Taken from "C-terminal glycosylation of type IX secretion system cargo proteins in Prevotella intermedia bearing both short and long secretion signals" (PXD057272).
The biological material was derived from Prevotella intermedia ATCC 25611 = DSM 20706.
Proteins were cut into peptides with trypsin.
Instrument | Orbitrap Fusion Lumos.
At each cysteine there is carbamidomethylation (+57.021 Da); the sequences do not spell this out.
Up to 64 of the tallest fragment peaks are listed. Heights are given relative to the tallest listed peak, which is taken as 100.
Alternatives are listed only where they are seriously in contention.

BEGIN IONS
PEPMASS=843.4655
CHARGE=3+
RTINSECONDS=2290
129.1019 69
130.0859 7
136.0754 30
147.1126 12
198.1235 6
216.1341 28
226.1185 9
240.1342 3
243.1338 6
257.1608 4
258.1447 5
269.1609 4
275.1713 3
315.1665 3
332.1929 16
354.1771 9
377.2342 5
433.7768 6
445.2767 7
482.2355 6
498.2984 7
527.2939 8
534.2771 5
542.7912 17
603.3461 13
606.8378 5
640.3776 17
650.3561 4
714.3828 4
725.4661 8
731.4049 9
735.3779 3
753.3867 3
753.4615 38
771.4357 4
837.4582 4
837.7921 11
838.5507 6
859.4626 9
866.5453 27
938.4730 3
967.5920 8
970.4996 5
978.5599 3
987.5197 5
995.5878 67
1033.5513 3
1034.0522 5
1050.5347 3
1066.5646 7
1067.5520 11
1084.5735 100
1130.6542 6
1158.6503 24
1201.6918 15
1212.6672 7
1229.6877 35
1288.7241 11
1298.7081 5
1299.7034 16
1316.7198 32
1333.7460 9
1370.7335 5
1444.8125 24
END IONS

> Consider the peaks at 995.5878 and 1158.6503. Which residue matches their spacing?
A residue mass of 163.0633, that of tyrosine (Y), matches the observed gap of 163.0625.

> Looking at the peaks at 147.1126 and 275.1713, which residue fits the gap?
The two peaks differ by 128.0587; this matches glutamine (Q), residue mass 128.0586.

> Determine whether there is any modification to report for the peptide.
No, none to report.

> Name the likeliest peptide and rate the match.
RIQELILEYASKPQQQGTLGQK - 0.99

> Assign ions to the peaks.
1084.5735 y10, 129.1019 y1-H2O, 995.5878 b8, 753.4615 b6, 1229.6877 b10, 1316.7198 b11, 136.0754 imm Y, 216.1341 int(SK), 866.5453 b7, 1444.8125 b12, 1158.6503 b9, 640.3776 b5, 542.7912 y10²⁺, 332.1929 y3, 1299.7034 y12, 1201.6918 a10, 603.3461 y6, 147.1126 y1, 1067.5520 y10-NH3, 837.7921 p-NH3³⁺, 1288.7241 a11, 226.1185 int(PQ), 354.1771 int(PQQ), 859.4626 y8, 731.4049 y7, 527.2939 b4, 967.5920 a8, 725.4661 a6, 130.0859 y1-NH3, 498.2984 b8²⁺, 445.2767 y4, 1066.5646 y10-H2O, 1212.6672 y11, 482.2355 int(PQQQ), 433.7768 b7²⁺, 1130.6542 a9, 243.1338 int(EL), 838.5507 a7, 198.1235 int(PQ-CO), 1034.0522 b18-NH3²⁺, 377.2342 b6²⁺, 606.8378 y11²⁺, 987.5197 y9, 534.2771 y10-NH3²⁺, 258.1447 y2-NH3, 1298.7081 b11-H2O, 970.4996 y9-NH3, 1370.7335 y13, 714.3828 y7-NH3, 771.4357 b13²⁺, 257.1608 y2-H2O, 650.3561 y12²⁺, 837.4582 p-H2O³⁺, 978.5599 b8-NH3, 1033.5513 b18-H2O²⁺, 275.1713 y2, 315.1665 y3-NH3

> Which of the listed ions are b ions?
b4, b5, b6, b7, b8, b9, b10, b11, b12 and b13.